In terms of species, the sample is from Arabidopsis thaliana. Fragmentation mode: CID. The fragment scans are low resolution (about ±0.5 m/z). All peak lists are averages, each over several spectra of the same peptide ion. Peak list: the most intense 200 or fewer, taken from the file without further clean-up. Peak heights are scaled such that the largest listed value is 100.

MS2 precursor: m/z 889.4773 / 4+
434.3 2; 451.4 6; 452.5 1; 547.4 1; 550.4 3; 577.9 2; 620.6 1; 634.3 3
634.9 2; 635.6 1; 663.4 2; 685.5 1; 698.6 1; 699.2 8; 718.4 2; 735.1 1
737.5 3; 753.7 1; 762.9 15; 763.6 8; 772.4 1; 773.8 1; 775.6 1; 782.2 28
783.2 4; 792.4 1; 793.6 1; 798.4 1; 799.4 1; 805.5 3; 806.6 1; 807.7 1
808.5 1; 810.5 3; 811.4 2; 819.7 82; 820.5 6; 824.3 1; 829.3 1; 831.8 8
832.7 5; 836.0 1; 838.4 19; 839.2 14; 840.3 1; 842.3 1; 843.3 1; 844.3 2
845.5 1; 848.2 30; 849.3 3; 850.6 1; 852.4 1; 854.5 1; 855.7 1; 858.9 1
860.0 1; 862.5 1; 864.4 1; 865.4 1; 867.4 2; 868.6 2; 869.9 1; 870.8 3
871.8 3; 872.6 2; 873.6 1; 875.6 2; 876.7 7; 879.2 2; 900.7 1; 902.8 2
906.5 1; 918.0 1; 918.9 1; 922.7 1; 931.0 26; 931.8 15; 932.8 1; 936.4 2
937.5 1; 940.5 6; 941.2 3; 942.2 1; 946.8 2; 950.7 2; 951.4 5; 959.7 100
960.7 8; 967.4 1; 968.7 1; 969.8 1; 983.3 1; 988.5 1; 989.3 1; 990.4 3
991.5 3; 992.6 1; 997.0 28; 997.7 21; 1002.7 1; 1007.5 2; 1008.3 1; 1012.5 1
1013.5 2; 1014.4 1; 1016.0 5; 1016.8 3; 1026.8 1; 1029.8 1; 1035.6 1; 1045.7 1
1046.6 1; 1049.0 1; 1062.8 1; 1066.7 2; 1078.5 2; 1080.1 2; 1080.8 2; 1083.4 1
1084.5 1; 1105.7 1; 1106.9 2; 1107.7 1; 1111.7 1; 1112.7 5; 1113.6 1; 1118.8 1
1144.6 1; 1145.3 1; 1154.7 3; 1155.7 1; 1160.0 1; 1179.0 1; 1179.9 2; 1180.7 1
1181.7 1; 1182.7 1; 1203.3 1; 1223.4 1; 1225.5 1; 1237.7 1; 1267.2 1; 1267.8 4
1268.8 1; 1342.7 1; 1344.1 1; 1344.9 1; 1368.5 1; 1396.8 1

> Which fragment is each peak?
451.4 (y1+), 550.4 (y2+), 782.2 (y12++), 838.4 (y13++), 902.8 (y14++), 931.0 (y15++), 959.7 (y16++), 991.5 (b6+), 1154.7 (b7+), 1267.8 (b8+), 762.9 (b10++), 819.7 (b11++), 848.2 (b12++), 876.7 (b13++), 997.0 (b15++), 950.7 (y16-H2O++), 452.5 (y1+ isotope), 992.6 (b6+ isotope), 1155.7 (b7+ isotope), 1268.8 (b8+ isotope)

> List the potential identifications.
[iTRAQ8plex]-EGQVLC[Carbamidomethyl]YIEQLGGQIPVESDVSGEIVK[iTRAQ8plex]
Confidence: 0.99
Could also be: none